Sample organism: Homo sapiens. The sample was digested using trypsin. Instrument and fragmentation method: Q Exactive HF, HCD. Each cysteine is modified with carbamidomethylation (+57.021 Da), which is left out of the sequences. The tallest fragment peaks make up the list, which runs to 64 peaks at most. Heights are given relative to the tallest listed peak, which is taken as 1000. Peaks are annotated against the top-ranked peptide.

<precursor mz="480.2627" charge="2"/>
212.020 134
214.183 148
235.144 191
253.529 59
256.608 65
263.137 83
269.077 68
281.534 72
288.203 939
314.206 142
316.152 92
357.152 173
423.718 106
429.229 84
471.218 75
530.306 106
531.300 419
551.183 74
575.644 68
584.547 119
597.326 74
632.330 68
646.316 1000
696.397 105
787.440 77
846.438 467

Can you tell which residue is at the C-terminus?
R (arginine).

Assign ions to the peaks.
646.316 -> y5, 288.203 -> y2, 846.438 -> y6, 314.206 -> b2, 423.718 -> y6 2+, 316.152 -> internal K[Lactyl]D, 429.229 -> b3

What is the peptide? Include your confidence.
LK[Lactyl]DQDLR
Match probability: 90%

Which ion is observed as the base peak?
The signal at m/z 646.316 is annotated y5: the last 5 residues (DQDLR), charge 1+.

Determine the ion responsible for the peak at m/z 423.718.
Peak m/z 423.718 -> y6 2+: the last 6 residues (KDQDLR), charge 2+.